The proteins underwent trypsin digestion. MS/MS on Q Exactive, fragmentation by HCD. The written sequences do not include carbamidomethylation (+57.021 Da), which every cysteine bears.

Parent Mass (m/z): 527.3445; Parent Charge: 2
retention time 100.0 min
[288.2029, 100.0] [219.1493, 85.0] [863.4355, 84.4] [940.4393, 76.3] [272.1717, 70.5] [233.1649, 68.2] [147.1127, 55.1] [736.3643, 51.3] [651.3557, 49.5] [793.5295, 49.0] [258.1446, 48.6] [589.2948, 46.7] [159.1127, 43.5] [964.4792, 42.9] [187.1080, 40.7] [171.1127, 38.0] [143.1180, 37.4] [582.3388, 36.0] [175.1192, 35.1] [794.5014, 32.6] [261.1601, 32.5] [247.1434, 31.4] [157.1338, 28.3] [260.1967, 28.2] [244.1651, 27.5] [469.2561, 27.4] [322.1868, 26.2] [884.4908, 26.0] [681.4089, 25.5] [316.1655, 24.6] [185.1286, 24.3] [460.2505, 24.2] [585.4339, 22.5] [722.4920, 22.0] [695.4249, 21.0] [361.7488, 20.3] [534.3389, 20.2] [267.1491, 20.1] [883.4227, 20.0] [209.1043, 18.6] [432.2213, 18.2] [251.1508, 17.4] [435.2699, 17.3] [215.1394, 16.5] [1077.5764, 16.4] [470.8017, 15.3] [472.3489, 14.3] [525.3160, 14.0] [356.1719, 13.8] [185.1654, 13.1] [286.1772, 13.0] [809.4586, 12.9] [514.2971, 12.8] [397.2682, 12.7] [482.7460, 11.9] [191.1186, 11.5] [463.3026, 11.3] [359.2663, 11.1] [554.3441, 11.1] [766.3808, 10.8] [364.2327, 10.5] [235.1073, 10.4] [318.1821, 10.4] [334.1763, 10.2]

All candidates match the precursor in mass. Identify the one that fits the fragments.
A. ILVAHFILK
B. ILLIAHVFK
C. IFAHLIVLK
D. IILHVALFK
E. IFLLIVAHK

Select C (IFAHLIVLK).

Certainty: 99%
Interpreted peaks:
233.1649	a2+
147.1127	y1+
793.5295	y7+
582.3388	b5+
261.1601	b2+
260.1967	y2+
469.2561	b4+
322.1868	AHL internal
585.4339	y5+
722.4920	y6+
695.4249	b6+
361.7488	y6++
435.2699	AHLI internal
470.8017	y8++
472.3489	y4+
356.1719	FAH internal
397.2682	y7++
463.3026	HLIV internal
359.2663	y3+
554.3441	a5+
364.2327	HLI internal
Another precursor seems to contribute: VFSVAITPDHLEPR (3+), giving y1+ 175.1192, b2+ 247.1434, y2+ 272.1717, b3+ 334.1763, y4+ 514.2971, y5+ 651.3557, y6+ 766.3808, y7+ 863.4355, y8+ 964.4792